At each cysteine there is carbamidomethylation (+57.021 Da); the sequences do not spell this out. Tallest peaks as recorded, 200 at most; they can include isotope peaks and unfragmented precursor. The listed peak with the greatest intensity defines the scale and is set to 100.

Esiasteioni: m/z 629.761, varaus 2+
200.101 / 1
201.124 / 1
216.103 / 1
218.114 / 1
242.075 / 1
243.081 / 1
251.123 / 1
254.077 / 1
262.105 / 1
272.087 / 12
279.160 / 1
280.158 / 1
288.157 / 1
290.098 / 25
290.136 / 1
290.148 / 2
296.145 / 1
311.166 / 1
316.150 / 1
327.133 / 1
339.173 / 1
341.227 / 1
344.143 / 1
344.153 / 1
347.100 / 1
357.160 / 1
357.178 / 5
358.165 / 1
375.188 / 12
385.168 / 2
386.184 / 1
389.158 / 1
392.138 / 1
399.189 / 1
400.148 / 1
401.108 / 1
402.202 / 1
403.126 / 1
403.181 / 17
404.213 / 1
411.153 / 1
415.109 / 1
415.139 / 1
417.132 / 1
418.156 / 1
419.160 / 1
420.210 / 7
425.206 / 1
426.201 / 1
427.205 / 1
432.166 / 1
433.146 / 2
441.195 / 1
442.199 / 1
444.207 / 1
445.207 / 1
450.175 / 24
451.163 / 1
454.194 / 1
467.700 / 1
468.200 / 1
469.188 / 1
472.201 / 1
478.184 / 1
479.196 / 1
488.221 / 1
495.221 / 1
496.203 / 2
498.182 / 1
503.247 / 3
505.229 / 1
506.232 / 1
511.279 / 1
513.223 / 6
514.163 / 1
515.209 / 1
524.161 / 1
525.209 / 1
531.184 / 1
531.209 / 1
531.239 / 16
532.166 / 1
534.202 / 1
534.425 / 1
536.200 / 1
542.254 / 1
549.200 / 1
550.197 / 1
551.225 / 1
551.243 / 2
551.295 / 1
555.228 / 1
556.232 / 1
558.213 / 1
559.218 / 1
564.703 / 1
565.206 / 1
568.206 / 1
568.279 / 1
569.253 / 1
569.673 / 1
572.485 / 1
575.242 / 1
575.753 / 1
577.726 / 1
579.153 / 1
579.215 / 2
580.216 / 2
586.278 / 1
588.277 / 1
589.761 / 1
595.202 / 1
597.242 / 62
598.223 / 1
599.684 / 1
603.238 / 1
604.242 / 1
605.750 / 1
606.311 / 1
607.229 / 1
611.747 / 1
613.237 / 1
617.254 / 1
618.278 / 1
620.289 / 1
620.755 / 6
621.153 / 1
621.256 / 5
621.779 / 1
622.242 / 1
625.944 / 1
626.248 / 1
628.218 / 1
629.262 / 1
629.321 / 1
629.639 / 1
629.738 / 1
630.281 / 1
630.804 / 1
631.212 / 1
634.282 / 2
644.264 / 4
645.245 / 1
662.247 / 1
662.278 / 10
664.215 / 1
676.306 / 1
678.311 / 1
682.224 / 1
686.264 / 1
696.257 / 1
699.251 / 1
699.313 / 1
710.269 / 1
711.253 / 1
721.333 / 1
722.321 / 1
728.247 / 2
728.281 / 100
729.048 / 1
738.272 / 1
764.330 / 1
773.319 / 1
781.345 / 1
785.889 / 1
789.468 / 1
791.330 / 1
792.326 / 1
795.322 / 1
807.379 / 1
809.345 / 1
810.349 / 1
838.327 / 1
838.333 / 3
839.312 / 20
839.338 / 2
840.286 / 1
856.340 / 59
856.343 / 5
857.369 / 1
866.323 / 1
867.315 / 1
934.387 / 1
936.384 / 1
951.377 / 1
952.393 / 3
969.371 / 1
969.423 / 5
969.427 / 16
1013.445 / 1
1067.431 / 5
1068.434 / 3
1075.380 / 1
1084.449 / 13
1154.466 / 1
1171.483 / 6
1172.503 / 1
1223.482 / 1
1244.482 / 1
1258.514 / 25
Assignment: SSDLQMFCDR
How sure: firm
Mods: only the fixed ones
Molecular formula: C50H79N15O19S2
Calculated mass: 1257.5118 Da
Backbone bonds with an ion: 8 of 9
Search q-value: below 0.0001
Protein: Phosphate acetyltransferase (Amuc_1428, B2UKX7)
Location: 84-93
Organism: Akkermansia muciniphila
Observed mass: 1257.507 Da
Peak identities: y5 (728.281), y4 (597.242), b3 (290.098), prec (1258.514), y3 (450.175), y6-NH3 (839.312), b4 (403.181), b5 (531.239), y7 (969.427), y8 (1084.449), b3-H2O (272.087), a4 (375.188), b6 (662.278), prec-H2O++ (620.755), y9 (1171.483), b5-H2O (513.223), prec-H2O++ iso1 (621.256), y6 (856.343), internal DLQ (357.178), y8-NH3 (1067.431), b6-H2O (644.264), y8-NH3 iso1 (1068.434), a5 (503.247), y7-NH3 (952.393), y6-H2O (838.333), b4-H2O (385.168), y2 (290.148), a6 (634.282), y6-H2O iso1 (839.338), y3-NH3 (433.146), b7 (809.345), b6-NH3 (645.245), internal SDLQ (444.207), internal SDL (316.150), b8 (969.371), y5-NH3 (711.253), b7 iso1 (810.349), y9-NH3++ (577.726), y9-NH3 (1154.466), y5-H2O (710.269), b7-NH3 (792.326), a3 (262.105), y3-H2O (432.166), b7-H2O (791.330)

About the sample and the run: Sample origin: Akkermansia muciniphila ATCC BAA-835. Sample conditions: strain: ATCC BAA-835; treatment: monoculture; medium: BHI base medium; material: cell pellet; time: 24 h. Proteolytic enzyme: trypsin. Spectra were acquired on timsTOF Pro.